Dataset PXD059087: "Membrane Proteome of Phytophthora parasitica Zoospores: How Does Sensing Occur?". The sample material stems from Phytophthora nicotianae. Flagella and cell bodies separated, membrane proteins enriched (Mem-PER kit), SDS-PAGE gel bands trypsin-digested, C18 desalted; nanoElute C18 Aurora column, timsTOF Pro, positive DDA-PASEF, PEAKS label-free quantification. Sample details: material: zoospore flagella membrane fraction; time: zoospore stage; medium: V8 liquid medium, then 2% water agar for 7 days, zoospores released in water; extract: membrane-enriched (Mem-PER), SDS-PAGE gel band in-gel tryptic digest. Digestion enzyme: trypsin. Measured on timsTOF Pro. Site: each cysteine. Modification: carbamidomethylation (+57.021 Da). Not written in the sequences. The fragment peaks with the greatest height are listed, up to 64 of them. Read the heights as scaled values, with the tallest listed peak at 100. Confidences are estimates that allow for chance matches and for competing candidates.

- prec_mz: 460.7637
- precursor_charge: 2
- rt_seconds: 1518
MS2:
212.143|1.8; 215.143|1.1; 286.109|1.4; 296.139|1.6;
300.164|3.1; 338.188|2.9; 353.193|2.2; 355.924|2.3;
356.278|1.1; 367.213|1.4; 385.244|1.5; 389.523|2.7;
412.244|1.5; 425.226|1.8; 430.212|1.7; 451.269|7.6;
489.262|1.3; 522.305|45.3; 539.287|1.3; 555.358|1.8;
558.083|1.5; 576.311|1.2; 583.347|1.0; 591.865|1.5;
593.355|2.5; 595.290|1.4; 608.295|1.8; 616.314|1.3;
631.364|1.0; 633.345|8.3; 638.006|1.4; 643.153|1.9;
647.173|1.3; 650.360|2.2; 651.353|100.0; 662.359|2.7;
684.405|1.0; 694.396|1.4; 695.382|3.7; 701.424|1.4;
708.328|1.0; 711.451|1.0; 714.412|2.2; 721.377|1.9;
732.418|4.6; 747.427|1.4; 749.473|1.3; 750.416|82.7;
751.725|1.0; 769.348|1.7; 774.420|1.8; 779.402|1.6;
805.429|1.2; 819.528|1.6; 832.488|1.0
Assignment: GLVEALYR
P(correct): 0.99
PTMs: none | Molecular formula: C42H69N11O12 | Theoretical neutral mass: 919.5127 Da | Precursor error: +0.1 ppm | Intensity explained: 76% | Bonds covered: 5 of 7
Explained peaks: 338.188 = y2, 451.269 = y3, 522.305 = y4, 583.347 = b6, 633.345 = y5-H2O, 651.353 = y5, 732.418 = y6-H2O, 750.416 = y6